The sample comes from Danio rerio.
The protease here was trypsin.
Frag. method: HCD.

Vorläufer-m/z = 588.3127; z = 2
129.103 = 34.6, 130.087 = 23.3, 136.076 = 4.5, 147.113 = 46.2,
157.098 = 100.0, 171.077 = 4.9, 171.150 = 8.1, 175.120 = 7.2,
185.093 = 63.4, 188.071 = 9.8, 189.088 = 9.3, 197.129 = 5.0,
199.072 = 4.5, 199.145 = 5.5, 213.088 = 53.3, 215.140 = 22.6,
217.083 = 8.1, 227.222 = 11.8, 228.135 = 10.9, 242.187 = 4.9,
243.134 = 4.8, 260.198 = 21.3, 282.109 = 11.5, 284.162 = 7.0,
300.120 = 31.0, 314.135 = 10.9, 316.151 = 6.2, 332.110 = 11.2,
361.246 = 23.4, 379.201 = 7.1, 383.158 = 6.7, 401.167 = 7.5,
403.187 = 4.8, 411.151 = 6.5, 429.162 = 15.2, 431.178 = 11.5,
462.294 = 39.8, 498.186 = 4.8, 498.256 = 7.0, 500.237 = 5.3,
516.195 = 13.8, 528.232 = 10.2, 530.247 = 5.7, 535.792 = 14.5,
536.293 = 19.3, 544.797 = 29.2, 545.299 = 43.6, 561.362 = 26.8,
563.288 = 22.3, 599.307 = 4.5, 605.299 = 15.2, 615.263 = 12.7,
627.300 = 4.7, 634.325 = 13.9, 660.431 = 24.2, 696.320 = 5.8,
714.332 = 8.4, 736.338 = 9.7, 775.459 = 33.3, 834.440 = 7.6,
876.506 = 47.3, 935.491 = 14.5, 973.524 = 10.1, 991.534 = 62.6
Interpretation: SPDTDVVTTLK
Posterior probability: 0.99
Elemental formula: C50H86N12O20
Matched intensity: 80%
Cleavages seen: 10 of 10
Precursor neutral mass: 1174.611 Da
Residues whose order the peaks leave open: none
Assignments:
y1-H2O: 129.103
y1-NH3: 130.087
y1: 147.113
a2: 157.098
int. VV-CO: 171.150
b2: 185.093
int. DT-CO: 189.088
int. TL-H2O: 197.129
int. DT-H2O: 199.072
int. VV: 199.145
int. PD: 213.088
int. TL: 215.140
int. DT: 217.083
y2-H2O: 242.187
y2: 260.198
b3-H2O: 282.109
b3: 300.120
int. PDT: 314.135
int. TDV: 316.151
int. DTD: 332.110
y3: 361.246
b4-H2O: 383.158
b4: 401.167
int. PDTD: 429.162
int. DTDV: 431.178
y4: 462.294
b5-H2O: 498.186
b5: 516.195
int. PDTDV: 528.232
y10-H2O 2+: 535.792
y10-H2O 2+ isotope: 536.293
y10 2+: 544.797
y5: 561.362
b6: 615.263
int. PDTDVV: 627.300
y6: 660.431
b7-H2O: 696.320
b7: 714.332
y7: 775.459
y8: 876.506
y9-H2O: 973.524
y9: 991.534